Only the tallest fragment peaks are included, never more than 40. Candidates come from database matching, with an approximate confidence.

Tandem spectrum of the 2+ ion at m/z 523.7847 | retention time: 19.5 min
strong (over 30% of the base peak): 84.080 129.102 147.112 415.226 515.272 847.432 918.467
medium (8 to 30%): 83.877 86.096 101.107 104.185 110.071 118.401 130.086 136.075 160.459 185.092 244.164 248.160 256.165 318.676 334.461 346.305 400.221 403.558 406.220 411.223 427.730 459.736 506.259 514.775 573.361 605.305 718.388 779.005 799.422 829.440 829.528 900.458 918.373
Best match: KAEIGHYTK
Confidence in the match: confident
Lower-ranked matches: none in contention
PTMs: none | Theoretical neutral mass: 1045.5556 Da | Mass error: -0.8 ppm | Explained intensity: 66% | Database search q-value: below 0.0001 | Order not shown by the fragments: G5-H6
Fragment annotation:
imm K-NH3	84.080
imm L/I	86.096
a1+	101.107
imm H	110.071
y1-H2O+	129.102
y1-NH3+	130.086
imm Y	136.075
y1+	147.112
y2+	248.160
b6++	318.676
y3+	411.223
y8++	459.736
p-H2O++	514.775
p-NH3++	515.272
y5+	605.305
y6+	718.388
y7+	847.432
b8+	900.458
y8+	918.467

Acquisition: Species of origin: Prevotella intermedia ATCC 25611 = DSM 20706. Sample conditions: strain: ATCC 25611. The digestion used trypsin. The experiment used Orbitrap Fusion Lumos as its mass spectrometer.